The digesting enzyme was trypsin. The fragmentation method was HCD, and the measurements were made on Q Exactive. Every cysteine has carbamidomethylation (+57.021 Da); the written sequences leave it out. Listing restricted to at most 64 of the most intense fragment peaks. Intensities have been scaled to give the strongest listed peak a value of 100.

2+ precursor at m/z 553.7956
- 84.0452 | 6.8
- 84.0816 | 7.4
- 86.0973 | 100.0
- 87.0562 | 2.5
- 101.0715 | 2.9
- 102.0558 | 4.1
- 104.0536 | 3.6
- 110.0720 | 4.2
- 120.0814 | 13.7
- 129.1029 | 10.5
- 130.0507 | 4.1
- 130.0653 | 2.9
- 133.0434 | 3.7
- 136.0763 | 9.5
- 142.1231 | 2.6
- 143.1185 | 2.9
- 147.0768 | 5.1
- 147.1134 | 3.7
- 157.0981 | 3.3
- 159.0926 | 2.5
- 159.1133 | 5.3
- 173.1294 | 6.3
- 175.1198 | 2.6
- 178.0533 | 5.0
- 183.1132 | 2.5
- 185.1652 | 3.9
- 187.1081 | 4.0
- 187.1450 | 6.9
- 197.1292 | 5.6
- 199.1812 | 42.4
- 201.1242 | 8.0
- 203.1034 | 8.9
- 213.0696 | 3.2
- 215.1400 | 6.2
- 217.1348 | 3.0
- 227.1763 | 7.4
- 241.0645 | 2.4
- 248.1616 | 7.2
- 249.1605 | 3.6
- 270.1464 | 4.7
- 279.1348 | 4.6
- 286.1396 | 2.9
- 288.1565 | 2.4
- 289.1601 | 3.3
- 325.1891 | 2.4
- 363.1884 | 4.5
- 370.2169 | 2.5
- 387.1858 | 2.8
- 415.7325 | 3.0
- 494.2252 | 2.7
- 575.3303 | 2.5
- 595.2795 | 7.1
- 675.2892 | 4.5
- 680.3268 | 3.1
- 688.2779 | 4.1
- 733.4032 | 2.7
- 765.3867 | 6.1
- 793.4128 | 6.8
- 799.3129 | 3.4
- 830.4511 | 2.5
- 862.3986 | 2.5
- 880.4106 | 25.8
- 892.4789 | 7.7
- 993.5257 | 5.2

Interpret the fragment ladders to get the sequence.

The neutral mass calculated from the precursor m/z 553.7956 and charge 2+ is 1105.577 Da.

From a start of water plus a proton (19.018), the y ions read from the C-terminal end:
y1 147.1134: +128.0956 = K
y2 248.1616: +101.0482 = T
y3 363.1884: +115.0268 = D
y4 494.2252: +131.0368 = M
y5 595.2795: +101.0543 = T
y7 765.3867: +170.1072 = a gap consistent with A + V, or G + L/I
y8 880.4106: +115.0239 = D
Gap from the last y ion to MH+: 226.17 = maybe L/I + L/I

Partial sequence: (226.17 Da)D(170.1072 Da)TMDTK.

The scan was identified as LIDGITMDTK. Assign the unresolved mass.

- LI: calculated 226.168, observed 226.17
- GI: calculated 170.106, observed 170.1072
The peptide's calculated mass is 1105.569 Da.

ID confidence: secure, 99%
Identified fragments:
imm K-NH3: 84.0816
imm L/I: 86.0973
imm M: 104.0536
y1-H2O: 129.1029
y1: 147.1134
internal-IT-CO: 187.1450
internal-IT-H2O: 197.1292
a2: 199.1812
internal-IT: 215.1400
b2: 227.1763
y2: 248.1616
internal-IDG: 286.1396
y3: 363.1884
internal-DGIT: 387.1858
y4: 494.2252
y5: 595.2795
y7: 765.3867
y8-H2O: 862.3986
y8: 880.4106